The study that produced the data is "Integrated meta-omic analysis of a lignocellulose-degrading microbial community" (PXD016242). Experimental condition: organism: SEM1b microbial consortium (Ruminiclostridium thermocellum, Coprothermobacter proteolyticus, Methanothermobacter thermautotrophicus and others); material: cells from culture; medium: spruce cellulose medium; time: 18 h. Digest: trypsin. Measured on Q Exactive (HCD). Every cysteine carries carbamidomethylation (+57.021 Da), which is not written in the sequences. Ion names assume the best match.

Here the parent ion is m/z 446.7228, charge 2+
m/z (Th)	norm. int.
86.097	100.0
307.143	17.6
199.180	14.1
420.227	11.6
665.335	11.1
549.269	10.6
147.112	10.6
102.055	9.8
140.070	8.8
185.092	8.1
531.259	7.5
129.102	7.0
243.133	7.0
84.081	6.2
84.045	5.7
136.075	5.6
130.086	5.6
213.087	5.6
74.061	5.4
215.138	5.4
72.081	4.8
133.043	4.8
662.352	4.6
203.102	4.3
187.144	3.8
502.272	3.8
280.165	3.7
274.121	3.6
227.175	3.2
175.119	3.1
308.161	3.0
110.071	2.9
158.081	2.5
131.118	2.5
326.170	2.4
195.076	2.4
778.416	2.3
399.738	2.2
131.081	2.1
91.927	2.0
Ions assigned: y1 +K (147.112), y2 +C (307.143), y3 +L (420.227), y4 +E (549.269), y5 +L (662.352), y1-H2O (129.102), y1-NH3 (130.086), y4-H2O (531.259), b2-H2O (213.087), b3-H2O (326.170), a1 (102.055), a2 (203.102), int. TL-CO (187.144), int. TL (215.138), int. LE (243.133), int. LC (274.121), imm. T (74.061), imm. E-H2O (84.045), imm. K-NH3 (84.081), imm. L/I (86.097), imm. C(cam) (133.043)
Peptide: ETLELCK
Reliability: probable, 90%
Other contenders: -
Error: -6.9 ppm | Share of listed intensity explained: 73% | Bonds covered: 5 of 6 | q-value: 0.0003 | Precursor neutral mass: 891.431 Da | Order not fixed by the main ion series: E1-T2